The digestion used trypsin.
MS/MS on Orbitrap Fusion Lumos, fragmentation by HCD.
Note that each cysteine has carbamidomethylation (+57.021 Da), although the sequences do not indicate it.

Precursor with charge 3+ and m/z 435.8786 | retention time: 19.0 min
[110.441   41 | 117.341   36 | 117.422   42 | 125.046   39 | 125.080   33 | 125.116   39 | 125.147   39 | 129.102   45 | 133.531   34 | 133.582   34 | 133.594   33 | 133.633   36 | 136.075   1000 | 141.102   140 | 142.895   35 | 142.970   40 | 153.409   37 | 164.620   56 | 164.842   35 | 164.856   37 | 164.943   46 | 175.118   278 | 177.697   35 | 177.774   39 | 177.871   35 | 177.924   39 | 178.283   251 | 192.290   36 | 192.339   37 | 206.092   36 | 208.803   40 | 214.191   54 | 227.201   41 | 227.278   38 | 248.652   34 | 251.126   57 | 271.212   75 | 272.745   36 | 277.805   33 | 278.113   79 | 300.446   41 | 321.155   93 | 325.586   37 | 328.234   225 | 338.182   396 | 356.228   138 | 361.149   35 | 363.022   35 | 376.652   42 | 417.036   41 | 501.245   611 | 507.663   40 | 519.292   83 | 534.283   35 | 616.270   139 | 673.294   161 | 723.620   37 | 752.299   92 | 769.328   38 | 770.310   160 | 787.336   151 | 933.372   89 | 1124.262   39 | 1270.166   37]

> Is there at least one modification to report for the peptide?
Yes, it has a diglycine remnant of ubiquitin on K1.

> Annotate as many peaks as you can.
175.118 y1; 338.182 y2; 501.245 y3; 251.126 y3 2+; 616.270 y4; 673.294 y5; 787.336 y6; 356.228 b2; 519.292 b3; 321.155 y2-NH3; 769.328 y6-H2O; 770.310 y6-NH3; 933.372 y7-NH3; 328.234 a2; 278.113 internal-YN; 136.075 imm. Y

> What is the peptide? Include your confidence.
K[GG]IYNGDYYR (99%)

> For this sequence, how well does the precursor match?
The mass error is -0.7 ppm, as the calculated m/z is 435.8789.

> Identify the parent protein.
Tyrosine-protein kinase receptor UFO (AXL, P30530), residues 696 to 704.